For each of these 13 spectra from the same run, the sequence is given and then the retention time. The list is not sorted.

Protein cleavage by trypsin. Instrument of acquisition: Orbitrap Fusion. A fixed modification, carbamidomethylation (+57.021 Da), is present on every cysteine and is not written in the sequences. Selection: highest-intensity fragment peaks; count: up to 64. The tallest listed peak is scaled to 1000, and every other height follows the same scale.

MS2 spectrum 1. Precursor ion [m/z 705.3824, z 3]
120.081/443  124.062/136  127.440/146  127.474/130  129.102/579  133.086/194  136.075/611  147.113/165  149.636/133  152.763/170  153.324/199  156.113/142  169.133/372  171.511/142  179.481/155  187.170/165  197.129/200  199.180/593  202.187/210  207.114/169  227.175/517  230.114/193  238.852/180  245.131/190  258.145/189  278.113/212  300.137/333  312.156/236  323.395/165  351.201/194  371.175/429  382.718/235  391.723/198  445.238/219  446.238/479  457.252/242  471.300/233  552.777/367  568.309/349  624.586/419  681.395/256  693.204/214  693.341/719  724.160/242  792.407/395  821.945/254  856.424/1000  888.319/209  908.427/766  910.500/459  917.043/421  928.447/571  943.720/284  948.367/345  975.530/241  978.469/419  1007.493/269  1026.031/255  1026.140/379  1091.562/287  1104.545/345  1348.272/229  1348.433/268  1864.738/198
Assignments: 147.113 -> y1 +K, 693.341 -> y6, 792.407 -> y7 +V, 978.469 -> y9 +DA, 1091.562 -> y10 +L, 258.145 -> b2 +(+42.01)-SK, 568.309 -> b5 +PNV, 681.395 -> b6 +L, 391.723 -> b7++ +T, 910.500 -> b8 +Q, 129.102 -> y1-H2O, 445.238 -> y4-H2O, 382.718 -> b7-H2O++
Call: (+42.01)-SKPNVLTQILDAVTETNTK, highly likely, 95%
tR = 43.4 min

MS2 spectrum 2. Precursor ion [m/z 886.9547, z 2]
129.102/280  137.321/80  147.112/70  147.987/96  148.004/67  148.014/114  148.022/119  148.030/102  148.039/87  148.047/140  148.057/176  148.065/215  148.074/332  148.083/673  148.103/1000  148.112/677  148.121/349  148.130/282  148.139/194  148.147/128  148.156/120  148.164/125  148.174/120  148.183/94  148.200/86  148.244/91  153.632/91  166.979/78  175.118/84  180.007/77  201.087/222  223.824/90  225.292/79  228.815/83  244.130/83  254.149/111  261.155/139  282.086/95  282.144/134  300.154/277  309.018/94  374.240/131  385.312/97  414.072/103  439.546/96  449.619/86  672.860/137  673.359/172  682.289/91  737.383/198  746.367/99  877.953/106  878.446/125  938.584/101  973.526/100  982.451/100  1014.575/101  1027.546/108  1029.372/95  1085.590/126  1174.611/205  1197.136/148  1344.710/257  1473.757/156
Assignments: 147.112 -> y1 +K, 261.155 -> y2 +N, 374.240 -> y3 +L, 746.367 -> y6 +NEE, 973.526 -> y8 +KV, 1174.611 -> y10 +SN, 1344.710 -> y12 +GL, 672.860 -> y12++, 1473.757 -> y13 +E, 737.383 -> y13++, 201.087 -> b2 +EA, 300.154 -> b3 +V, 1027.546 -> b10, 129.102 -> y1-H2O, 244.130 -> y2-NH3, 282.144 -> b3-H2O, 877.953 -> p-H2O++, 878.446 -> p-NH3++, 673.359 -> y12++ M+1
Call: EAVEGLSNKVNEELNK, almost certain, 99%
tR = 30.8 min

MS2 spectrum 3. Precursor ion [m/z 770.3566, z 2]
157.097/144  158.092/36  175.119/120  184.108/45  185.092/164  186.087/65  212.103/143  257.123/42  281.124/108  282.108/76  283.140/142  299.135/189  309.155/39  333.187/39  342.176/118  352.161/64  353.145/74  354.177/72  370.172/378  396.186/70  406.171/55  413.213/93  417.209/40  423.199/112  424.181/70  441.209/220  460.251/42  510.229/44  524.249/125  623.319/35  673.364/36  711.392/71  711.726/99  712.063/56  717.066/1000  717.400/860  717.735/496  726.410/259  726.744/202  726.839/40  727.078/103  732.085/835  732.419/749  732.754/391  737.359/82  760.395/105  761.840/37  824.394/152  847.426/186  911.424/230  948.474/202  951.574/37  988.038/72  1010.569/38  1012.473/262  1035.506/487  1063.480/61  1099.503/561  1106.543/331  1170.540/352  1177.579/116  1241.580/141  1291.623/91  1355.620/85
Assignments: 175.119 -> y1 +R, 423.199 -> y3 +M(+15.99)T, 524.249 -> y4 +T, 623.319 -> y5 +V, 737.359 -> y6 +N, 824.394 -> y7 +S, 911.424 -> y8 +S, 1012.473 -> y9 +T, 1099.503 -> y10 +S, 1170.540 -> y11 +A, 1241.580 -> y12 +A, 1355.620 -> y13 +N, 726.839 -> y14++ +P, 185.092 -> b2 +SP, 299.135 -> b3 +N, 370.172 -> b4 +A, 441.209 -> b5 +A, 158.092 -> y1-NH3, 406.171 -> y3-NH3, 460.251 -> y4-CH4SO, 673.364 -> y6-CH4SO, 760.395 -> y7-CH4SO, 847.426 -> y8-CH4SO, 948.474 -> y9-CH4SO, 1035.506 -> y10-CH4SO, 1106.543 -> y11-CH4SO, 1177.579 -> y12-CH4SO, 1291.623 -> y13-CH4SO, 281.124 -> b3-H2O, 282.108 -> b3-NH3, 352.161 -> b4-H2O, 353.145 -> b4-NH3, 424.181 -> b5-NH3, 510.229 -> b6-H2O, 157.097 -> a2, 342.176 -> a4, 413.213 -> a5, 761.840 -> p-NH3++, 257.123 -> int NAA, 283.140 -> int PNA, 354.177 -> int PNAA
Call: SPNAASTSSNVTM(+15.99)TR, almost certain, 99%
tR = 24.4 min

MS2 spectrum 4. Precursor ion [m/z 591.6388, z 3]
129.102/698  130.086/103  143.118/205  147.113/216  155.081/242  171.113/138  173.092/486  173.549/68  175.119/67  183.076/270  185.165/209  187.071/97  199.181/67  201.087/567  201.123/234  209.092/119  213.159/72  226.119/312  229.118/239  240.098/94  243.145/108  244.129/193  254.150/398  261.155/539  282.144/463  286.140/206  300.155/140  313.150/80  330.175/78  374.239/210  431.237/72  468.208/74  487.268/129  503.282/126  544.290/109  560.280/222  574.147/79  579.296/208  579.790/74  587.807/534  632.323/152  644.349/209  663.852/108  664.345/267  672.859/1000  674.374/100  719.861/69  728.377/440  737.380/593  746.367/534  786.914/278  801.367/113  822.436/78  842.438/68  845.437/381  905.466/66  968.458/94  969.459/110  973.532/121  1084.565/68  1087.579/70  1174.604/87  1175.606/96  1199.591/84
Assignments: 147.113 -> y1 +K, 261.155 -> y2 +N, 374.239 -> y3 +L, 503.282 -> y4 +E, 632.323 -> y5 +E, 746.367 -> y6 +N, 845.437 -> y7 +V, 973.532 -> y8 +K, 487.268 -> y8++, 1087.579 -> y9 +N, 544.290 -> y9++, 1174.604 -> y10 +S, 587.807 -> y10++, 644.349 -> y11++ +L, 672.859 -> y12++ +G, 737.380 -> y13++ +E, 786.914 -> y14++ +V, 822.436 -> y15++ +A, 201.087 -> b2 +EA, 300.155 -> b3 +V, 129.102 -> y1-H2O, 130.086 -> y1-NH3, 243.145 -> y2-H2O, 244.129 -> y2-NH3, 579.296 -> y10-NH3++, 663.852 -> y12-H2O++, 664.345 -> y12-NH3++, 728.377 -> y13-H2O++, 183.076 -> b2-H2O, 282.144 -> b3-H2O, 468.208 -> b5-H2O, 173.092 -> a2, 143.118 -> int AV-CO, 171.113 -> int AV, 187.071 -> int EG, 201.123 -> int LS, 229.118 -> int VE, 286.140 -> int VEG, 330.175 -> int SNK, 1175.606 -> y10 M+1
Call: EAVEGLSNKVNEELNK, almost certain, 99%
tR = 30.8 min

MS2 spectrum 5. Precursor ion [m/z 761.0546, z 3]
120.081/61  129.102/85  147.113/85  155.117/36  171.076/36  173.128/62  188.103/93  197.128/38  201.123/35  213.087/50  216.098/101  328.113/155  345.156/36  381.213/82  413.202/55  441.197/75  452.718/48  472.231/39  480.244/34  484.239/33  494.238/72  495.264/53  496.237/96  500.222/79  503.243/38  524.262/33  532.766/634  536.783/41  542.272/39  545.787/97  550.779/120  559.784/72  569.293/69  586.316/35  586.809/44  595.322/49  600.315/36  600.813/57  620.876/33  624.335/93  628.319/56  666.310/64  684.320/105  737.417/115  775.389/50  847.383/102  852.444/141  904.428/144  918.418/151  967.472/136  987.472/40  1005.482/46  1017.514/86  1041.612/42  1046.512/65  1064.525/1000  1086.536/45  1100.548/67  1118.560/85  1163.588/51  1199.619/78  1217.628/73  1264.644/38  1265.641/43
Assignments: 147.113 -> y1 +K, 381.213 -> y3 +YA, 496.237 -> y4 +D, 624.335 -> y5 +K, 737.417 -> y6 +L, 852.444 -> y7 +D, 967.472 -> y8 +D, 484.239 -> y8++, 1064.525 -> y9 +P, 532.766 -> y9++, 1163.588 -> y10 +V, 1264.644 -> y11 +T, 216.098 -> b2 +NT, 500.222 -> b4 +FH, 628.319 -> b5 +K, 775.389 -> b6 +F, 904.428 -> b7 +E, 452.718 -> b7++, 1017.514 -> b8 +I, 1118.560 -> b9 +T, 559.784 -> b9++, 1217.628 -> b10 +V, 129.102 -> y1-H2O, 201.123 -> y2-NH3, 1046.512 -> y9-H2O, 345.156 -> b3-H2O, 1100.548 -> b9-H2O, 550.779 -> b9-H2O++, 1199.619 -> b10-H2O, 600.315 -> b10-H2O++, 188.103 -> a2, 472.231 -> a4, 197.128 -> int VP, 213.087 -> int PD, 328.113 -> int PDD, 413.202 -> int TVPD, 441.197 -> int PDDL, 542.272 -> int HKFE, 569.293 -> int PDDLK, 684.320 -> int PDDLKD, 120.081 -> imm. F, 1265.641 -> y11 M+1
Call: NTFHKFEITVPDDLKDYAK, almost certain, 99%
tR = 34.5 min

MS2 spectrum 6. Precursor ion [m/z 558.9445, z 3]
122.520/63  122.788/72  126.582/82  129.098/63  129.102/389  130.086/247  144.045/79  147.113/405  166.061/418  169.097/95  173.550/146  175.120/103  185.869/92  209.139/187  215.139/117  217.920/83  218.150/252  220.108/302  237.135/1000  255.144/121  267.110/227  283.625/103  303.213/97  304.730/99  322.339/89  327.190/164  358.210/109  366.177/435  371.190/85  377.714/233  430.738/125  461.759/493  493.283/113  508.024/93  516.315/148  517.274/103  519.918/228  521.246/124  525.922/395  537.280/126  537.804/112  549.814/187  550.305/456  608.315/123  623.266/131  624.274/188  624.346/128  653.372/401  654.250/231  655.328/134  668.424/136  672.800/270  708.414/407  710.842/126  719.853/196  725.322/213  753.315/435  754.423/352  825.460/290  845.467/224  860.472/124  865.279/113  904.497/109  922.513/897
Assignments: 147.113 -> y1 +K, 218.150 -> y2 +A, 516.315 -> y5 +NAL, 653.372 -> y6 +H, 327.190 -> y6++, 754.423 -> y7 +T, 377.714 -> y7++, 825.460 -> y8 +A, 922.513 -> y9 +P, 461.759 -> y9++, 655.328 -> y13++, 719.853 -> y14++ +E, 525.922 -> y15+++ +H, 237.135 -> b2 +VH, 366.177 -> b3 +E, 624.274 -> b6 +GSN, 753.315 -> b7 +E, 672.800 -> b13++, 129.102 -> y1-H2O, 130.086 -> y1-NH3, 904.497 -> y9-H2O, 517.274 -> y10-H2O++, 710.842 -> y14-H2O++, 209.139 -> a2, 725.322 -> a7, 169.097 -> int PA, 267.110 -> int HE, 521.246 -> int PATHN
Call: VHEGSNEPATHNALAK, almost certain, 99%
tR = 22.7 min

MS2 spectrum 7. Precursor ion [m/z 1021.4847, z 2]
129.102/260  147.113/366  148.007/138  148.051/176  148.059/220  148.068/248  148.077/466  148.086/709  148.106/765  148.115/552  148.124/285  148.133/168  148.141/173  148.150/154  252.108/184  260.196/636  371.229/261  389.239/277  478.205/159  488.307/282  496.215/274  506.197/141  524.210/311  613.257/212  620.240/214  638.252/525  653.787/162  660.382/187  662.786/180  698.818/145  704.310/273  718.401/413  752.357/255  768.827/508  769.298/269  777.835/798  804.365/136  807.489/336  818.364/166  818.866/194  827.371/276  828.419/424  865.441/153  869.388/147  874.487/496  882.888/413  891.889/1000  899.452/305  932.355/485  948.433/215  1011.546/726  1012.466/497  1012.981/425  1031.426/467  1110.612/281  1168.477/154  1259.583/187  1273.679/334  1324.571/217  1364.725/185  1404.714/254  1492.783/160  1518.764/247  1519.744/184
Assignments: 147.113 -> y1 +K, 260.196 -> y2 +I, 389.239 -> y3 +E, 488.307 -> y4 +V, 718.401 -> y6 +TE, 874.487 -> y8 +GV, 1011.546 -> y9 +H, 1110.612 -> y10 +V, 1273.679 -> y11 +Y, 1404.714 -> y12 +M, 1518.764 -> y13 +N, 828.419 -> y14++ +H, 899.452 -> y16++ +AA, 524.210 -> b5, 638.252 -> b6 +N, 769.298 -> b7 +M, 932.355 -> b8 +Y, 1031.426 -> b9 +V, 1168.477 -> b10 +H, 613.257 -> b11++ +G, 1324.571 -> b12 +V, 662.786 -> b12++, 777.835 -> b14++ +TE, 827.371 -> b15++ +V, 891.889 -> b16++ +E, 948.433 -> b17++ +I, 129.102 -> y1-H2O, 371.229 -> y3-H2O, 506.197 -> b5-H2O, 620.240 -> b6-H2O, 653.787 -> b12-H2O++, 704.310 -> b13-H2O++, 768.827 -> b14-H2O++, 818.364 -> b15-H2O++, 882.888 -> b16-H2O++, 496.215 -> a5, 1012.981 -> p-NH3++, 252.108 -> int HN, 818.866 -> b15-H2O++ M+1
Call: EDAAHNMYVHGVTEVEIK, almost certain, 99%
tR = 31.6 min

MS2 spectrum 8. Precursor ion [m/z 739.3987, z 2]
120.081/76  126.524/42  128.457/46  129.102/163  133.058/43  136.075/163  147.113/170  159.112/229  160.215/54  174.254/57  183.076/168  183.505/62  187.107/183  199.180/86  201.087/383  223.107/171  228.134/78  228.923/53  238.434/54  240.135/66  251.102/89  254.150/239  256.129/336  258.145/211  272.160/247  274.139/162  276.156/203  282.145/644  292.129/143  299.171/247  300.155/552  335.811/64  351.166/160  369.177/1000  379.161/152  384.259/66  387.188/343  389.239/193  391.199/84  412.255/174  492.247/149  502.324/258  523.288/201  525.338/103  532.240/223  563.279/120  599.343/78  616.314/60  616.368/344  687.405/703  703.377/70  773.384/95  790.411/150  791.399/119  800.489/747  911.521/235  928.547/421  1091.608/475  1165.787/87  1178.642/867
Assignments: 147.113 -> y1 +K, 276.156 -> y2 +E, 389.239 -> y3 +L, 502.324 -> y4 +L, 616.368 -> y5 +N, 687.405 -> y6 +A, 800.489 -> y7 +I, 928.547 -> y8 +Q, 1091.608 -> y9 +Y, 1178.642 -> y10 +S, 201.087 -> b2 +(+42.01)-AS, 300.155 -> b3 +V, 387.188 -> b4 +S, 791.399 -> b7 +YQI, 129.102 -> y1-H2O, 258.145 -> y2-H2O, 599.343 -> y5-NH3, 911.521 -> y8-NH3, 183.076 -> b2-H2O, 282.145 -> b3-H2O, 369.177 -> b4-H2O, 532.240 -> b5-H2O, 773.384 -> b7-H2O, 272.160 -> a3, 159.112 -> int SV-CO, 187.107 -> int SV, 223.107 -> int SY-CO, 228.134 -> int NL, 251.102 -> int SY, 256.129 -> int SVS-H2O, 274.139 -> int SVS, 292.129 -> int YQ, 299.171 -> int IAN, 379.161 -> int SYQ, 412.255 -> int IANL, 492.247 -> int SYQI, 136.075 -> imm. Y
Call: (+42.01)-ASVSYQIANLLEK, almost certain, 99%
tR = 43.5 min

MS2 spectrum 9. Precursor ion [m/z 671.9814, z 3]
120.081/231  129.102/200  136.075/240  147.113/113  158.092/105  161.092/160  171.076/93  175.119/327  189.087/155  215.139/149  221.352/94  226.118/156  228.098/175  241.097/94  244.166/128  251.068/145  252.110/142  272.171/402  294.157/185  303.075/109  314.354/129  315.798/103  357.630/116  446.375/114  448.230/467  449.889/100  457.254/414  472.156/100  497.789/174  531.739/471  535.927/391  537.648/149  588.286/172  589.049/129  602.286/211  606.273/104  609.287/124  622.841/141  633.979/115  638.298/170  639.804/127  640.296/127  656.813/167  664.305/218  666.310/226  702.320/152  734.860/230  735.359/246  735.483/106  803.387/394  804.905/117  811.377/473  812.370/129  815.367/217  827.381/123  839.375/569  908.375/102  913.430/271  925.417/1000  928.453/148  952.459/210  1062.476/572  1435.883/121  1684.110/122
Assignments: 175.119 -> y1 +R, 448.230 -> y3 +SW, 664.305 -> y5 +TD, 811.377 -> y6 +F, 925.417 -> y7 +N, 1062.476 -> y8 +H, 531.739 -> y8++, 588.286 -> y9++ +I, 656.813 -> y10++ +H, 734.860 -> y12++ +GV, 803.387 -> y13++ +H, 913.430 -> y15++ +GY, 609.287 -> y15+++, 638.298 -> y16+++ +S, 189.087 -> b2 +TS, 702.320 -> b7, 839.375 -> b8 +H, 952.459 -> b9 +I, 602.286 -> b11++ +HN, 827.381 -> b15++, 158.092 -> y1-NH3, 171.076 -> b2-H2O, 228.098 -> b3-H2O, 161.092 -> a2, 666.310 -> p-NH3+++, 252.110 -> int HN, 294.157 -> int HGV, 120.081 -> imm. F, 136.075 -> imm. Y, 735.359 -> y12++ M+1
Call: TSGYHGVHIHNFTDSWR, almost certain, 99%
tR = 30.8 min

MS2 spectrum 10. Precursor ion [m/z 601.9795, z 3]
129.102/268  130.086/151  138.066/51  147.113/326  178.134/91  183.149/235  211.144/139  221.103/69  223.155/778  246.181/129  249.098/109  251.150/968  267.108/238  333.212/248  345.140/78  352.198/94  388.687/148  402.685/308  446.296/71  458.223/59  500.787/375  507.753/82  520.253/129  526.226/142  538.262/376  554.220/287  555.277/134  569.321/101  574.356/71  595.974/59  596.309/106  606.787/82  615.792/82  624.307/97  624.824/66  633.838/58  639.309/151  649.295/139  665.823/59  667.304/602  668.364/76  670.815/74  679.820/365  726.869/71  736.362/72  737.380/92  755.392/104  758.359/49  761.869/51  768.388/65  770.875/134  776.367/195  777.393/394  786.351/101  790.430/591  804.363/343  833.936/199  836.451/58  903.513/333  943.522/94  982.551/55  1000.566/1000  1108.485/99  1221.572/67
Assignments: 147.113 -> y1 +K, 246.181 -> y2 +V, 333.212 -> y3 +S, 446.296 -> y4 +I, 574.356 -> y5 +Q, 790.430 -> y7 +SE, 903.513 -> y8 +L, 1000.566 -> y9 +P, 500.787 -> y9++, 569.321 -> y10++ +H, 633.838 -> y11++ +E, 726.869 -> y13++ +AD, 777.393 -> y14++ +T, 833.936 -> y15++ +L, 251.150 -> b2 +HL, 352.198 -> b3 +T, 538.262 -> b5 +AD, 667.304 -> b6 +E, 804.363 -> b7 +H, 402.685 -> b7++, 507.753 -> b9++ +PL, 615.792 -> b11++ +SE, 679.820 -> b12++ +Q, 736.362 -> b13++ +I, 129.102 -> y1-H2O, 130.086 -> y1-NH3, 982.551 -> y9-H2O, 768.388 -> y14-H2O++, 520.253 -> b5-H2O, 649.295 -> b6-H2O, 786.351 -> b7-H2O, 606.787 -> b11-H2O++, 670.815 -> b12-H2O++, 770.875 -> b14-H2O++, 223.155 -> a2, 639.309 -> a6, 776.367 -> a7, 595.974 -> p-H2O+++, 596.309 -> p-NH3+++, 183.149 -> int PL-CO, 211.144 -> int PL, 249.098 -> int EH-H2O, 267.108 -> int EH, 345.140 -> int SEQ, 458.223 -> int LSEQ, 555.277 -> int PLSEQ, 668.364 -> int PLSEQI
Call: HLTADEHPLSEQISVK, almost certain, 99%
tR = 28.7 min

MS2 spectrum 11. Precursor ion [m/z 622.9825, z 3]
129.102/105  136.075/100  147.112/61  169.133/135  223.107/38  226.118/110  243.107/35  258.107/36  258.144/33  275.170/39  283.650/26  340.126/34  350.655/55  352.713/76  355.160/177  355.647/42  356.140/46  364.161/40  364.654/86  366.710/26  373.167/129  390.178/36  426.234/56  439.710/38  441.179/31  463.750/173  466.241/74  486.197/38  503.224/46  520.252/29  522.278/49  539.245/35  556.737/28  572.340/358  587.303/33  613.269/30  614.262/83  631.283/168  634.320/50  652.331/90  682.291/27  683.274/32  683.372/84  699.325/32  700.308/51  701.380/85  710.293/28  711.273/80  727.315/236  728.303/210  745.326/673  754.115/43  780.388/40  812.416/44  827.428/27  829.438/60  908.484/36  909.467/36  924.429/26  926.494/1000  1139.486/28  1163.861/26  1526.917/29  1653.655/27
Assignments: 147.112 -> y1 +K, 275.170 -> y2 +Q, 572.340 -> y5 +PSI, 701.380 -> y6 +E, 829.438 -> y7 +Q, 926.494 -> y8 +P, 463.750 -> y8++, 226.118 -> b2 +QP, 503.224 -> b4 +YN, 631.283 -> b5 +Q, 745.326 -> b6 +N, 129.102 -> y1-H2O, 258.144 -> y2-NH3, 683.372 -> y6-H2O, 812.416 -> y7-NH3, 908.484 -> y8-H2O, 909.467 -> y8-NH3, 486.197 -> b4-NH3, 613.269 -> b5-H2O, 614.262 -> b5-NH3, 727.315 -> b6-H2O, 728.303 -> b6-NH3, 924.429 -> b8-NH3, 243.107 -> int NQ, 258.107 -> int QE, 355.160 -> int PQE, 426.234 -> int PSIQ, 539.245 -> int PQEPS, 652.331 -> int PQEPSI, 136.075 -> imm. Y
Call: QPYNQNPVPQEPSIQK, almost certain, 99%
tR = 30.4 min

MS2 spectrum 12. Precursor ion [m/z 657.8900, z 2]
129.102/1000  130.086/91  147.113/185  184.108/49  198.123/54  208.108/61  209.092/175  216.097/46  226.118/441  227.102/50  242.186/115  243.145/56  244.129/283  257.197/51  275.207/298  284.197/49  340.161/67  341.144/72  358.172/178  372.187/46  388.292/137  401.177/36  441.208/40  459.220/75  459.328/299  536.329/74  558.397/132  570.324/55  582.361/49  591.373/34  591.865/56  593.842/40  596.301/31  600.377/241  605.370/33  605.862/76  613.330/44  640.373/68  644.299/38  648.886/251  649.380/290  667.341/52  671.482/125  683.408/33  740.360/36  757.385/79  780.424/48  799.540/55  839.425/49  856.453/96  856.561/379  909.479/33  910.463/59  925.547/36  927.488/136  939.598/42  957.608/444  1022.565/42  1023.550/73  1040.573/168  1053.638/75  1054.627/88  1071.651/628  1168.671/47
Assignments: 147.113 -> y1 +K, 275.207 -> y2 +K, 388.292 -> y3 +L, 459.328 -> y4 +A, 558.397 -> y5 +V, 671.482 -> y6 +L, 799.540 -> y7 +Q, 856.561 -> y8 +G, 957.608 -> y9 +T, 1071.651 -> y10 +N, 536.329 -> y10++, 600.377 -> y11++ +K, 244.129 -> b2 +DK, 358.172 -> b3 +N, 459.220 -> b4 +T, 644.299 -> b6 +GQ, 757.385 -> b7 +L, 856.453 -> b8 +V, 927.488 -> b9 +A, 1040.573 -> b10 +L, 1168.671 -> b11 +K, 129.102 -> y1-H2O, 130.086 -> y1-NH3, 257.197 -> y2-H2O, 939.598 -> y9-H2O, 1053.638 -> y10-H2O, 1054.627 -> y10-NH3, 591.373 -> y11-H2O++, 591.865 -> y11-NH3++, 226.118 -> b2-H2O, 227.102 -> b2-NH3, 340.161 -> b3-H2O, 341.144 -> b3-NH3, 441.208 -> b4-H2O, 740.360 -> b7-NH3, 839.425 -> b8-NH3, 909.479 -> b9-H2O, 910.463 -> b9-NH3, 1022.565 -> b10-H2O, 1023.550 -> b10-NH3, 648.886 -> p-H2O++, 649.380 -> p-NH3++, 216.097 -> int NT, 242.186 -> int LK, 243.145 -> int KN, 284.197 -> int LVA, 401.177 -> int NTGQ
Call: DKNTGQLVALKK, almost certain, 99%
tR = 25.5 min

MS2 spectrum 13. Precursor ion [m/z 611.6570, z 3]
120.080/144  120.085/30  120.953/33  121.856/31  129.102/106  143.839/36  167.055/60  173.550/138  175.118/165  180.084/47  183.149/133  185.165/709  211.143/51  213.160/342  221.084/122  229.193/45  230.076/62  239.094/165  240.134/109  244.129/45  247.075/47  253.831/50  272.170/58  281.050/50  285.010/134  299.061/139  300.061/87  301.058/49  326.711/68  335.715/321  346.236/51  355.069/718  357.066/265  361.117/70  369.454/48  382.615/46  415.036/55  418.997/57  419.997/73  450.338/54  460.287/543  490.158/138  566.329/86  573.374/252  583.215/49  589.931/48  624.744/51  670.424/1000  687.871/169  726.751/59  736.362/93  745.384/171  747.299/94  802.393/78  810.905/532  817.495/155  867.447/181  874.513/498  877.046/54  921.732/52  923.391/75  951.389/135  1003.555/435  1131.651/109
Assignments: 175.118 -> y1 +R, 460.287 -> y4 +TAL, 573.374 -> y5 +I, 670.424 -> y6 +P, 335.715 -> y6++, 817.495 -> y7 +F, 874.513 -> y8 +G, 1003.555 -> y9 +E, 1131.651 -> y10 +K, 566.329 -> y10++, 687.871 -> y12++ +NE, 745.384 -> y13++ +D, 810.905 -> y14++ +M, 867.447 -> y15++ +L, 213.160 -> b2 +VL, 326.711 -> y6-H2O++, 802.393 -> y14-NH3++, 185.165 -> a2, 183.149 -> int PI-CO, 211.143 -> int PI, 230.076 -> int DN, 247.075 -> int MD, 361.117 -> int MDN, 490.158 -> int MDNE, 120.080 -> imm. F
Call: VLMDNEKEGFPITALR, almost certain, 99%
tR = 36.7 min